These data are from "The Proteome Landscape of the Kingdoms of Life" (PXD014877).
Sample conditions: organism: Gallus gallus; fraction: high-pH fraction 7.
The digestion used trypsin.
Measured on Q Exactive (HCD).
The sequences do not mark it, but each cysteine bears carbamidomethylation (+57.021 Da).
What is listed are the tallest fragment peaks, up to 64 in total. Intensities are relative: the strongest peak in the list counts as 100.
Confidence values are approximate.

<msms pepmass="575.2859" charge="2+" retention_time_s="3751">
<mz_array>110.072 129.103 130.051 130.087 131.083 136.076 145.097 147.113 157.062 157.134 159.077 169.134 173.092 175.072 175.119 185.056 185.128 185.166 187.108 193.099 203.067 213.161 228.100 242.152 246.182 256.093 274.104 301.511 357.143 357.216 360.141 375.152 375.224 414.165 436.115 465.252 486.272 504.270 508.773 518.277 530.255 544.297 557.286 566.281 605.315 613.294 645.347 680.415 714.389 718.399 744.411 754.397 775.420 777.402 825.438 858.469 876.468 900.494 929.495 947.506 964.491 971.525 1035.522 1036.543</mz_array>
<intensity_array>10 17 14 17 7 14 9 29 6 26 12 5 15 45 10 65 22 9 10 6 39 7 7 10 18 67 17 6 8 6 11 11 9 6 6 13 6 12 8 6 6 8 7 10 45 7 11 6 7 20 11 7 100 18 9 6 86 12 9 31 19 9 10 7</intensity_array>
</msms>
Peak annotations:
147.113: y1 +K
246.182: y2 +V
375.224: y3 +E
504.270: y4 +E
605.315: y5 +T
718.399: y6 +L
775.420: y7 +G
876.468: y8 +T
947.506: y9 +A
203.067: b2 +DS
274.104: b3 +A
375.152: b4 +T
129.103: y1-H2O
130.087: y1-NH3
357.216: y3-H2O
929.495: y9-H2O
465.252: y9-H2O^2
185.056: b2-H2O
256.093: b3-H2O
357.143: b4-H2O
414.165: b5-H2O
175.072: a2
566.281: precursor-H2O^2
131.083: int SA-CO
145.097: int AT-CO
159.077: int SA
173.092: int AT
360.141: int TEE
Interpretation: DSATGLTEEVK
Confidence in the match: secure, 99%
Alternative assignments: none close
Mods: none; Molecular formula: C47H80N12O21; Calculated monoisotopic mass: 1148.5561 Da; Intensity explained: 68%; Bonds covered: 9 of 10; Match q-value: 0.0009; Observed mass: 1148.557 Da